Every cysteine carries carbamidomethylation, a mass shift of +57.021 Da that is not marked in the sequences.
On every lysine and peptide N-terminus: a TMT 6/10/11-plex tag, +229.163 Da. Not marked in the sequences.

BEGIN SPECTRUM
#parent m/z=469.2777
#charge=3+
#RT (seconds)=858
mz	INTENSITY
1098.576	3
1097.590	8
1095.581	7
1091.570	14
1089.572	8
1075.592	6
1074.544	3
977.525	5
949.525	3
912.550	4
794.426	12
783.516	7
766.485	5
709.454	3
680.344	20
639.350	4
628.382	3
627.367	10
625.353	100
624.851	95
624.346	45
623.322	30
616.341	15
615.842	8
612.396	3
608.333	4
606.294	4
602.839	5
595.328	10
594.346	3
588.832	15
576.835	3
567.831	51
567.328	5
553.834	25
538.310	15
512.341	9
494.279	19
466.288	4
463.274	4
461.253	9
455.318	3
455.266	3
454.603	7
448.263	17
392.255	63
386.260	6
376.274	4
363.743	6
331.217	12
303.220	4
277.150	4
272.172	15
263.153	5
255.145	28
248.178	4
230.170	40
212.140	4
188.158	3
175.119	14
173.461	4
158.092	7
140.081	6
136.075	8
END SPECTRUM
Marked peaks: 175.119 is y1 +R; 272.172 is y2 +P; 363.743 is y4^2 +PK; 392.255 is y5^2 +G; 912.550 is y6 +E; 538.310 is y7^2 +Y; 331.217 is b1 +T; 494.279 is b2 +Y; 623.322 is b3 +E; 680.344 is b4 +G; 567.831 is b6^2 +PK; 158.092 is y1-17; 255.145 is y2-17; 612.396 is y3-17; 709.454 is y4-17; 448.263 is y6-17^2; 303.220 is a1; 466.288 is a2; 595.328 is a3; 463.274 is precursor-18^3; 455.318 is PK internal; 512.341 is GPK internal; 136.075 is Y immonium; 230.170 is intact tag
ID: TYEGPKPR
Certainty: near certain
Other possibilities: -
Modified residues: only the fixed ones
Chemical formula: C58[13C]8H106N14[15N]2O17
Monoisotopic mass: 1404.8131 Da
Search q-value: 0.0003
Neutral mass: 1404.811 Da
Stretches of unproven order: P5-K6

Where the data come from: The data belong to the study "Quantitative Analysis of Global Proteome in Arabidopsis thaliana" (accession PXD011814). Sample: Arabidopsis thaliana. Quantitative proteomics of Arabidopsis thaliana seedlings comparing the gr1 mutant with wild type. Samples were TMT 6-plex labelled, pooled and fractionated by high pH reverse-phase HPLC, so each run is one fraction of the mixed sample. Experimental condition: material: seedling. Protein cleavage by trypsin. Instrument: Q Exactive, HCD.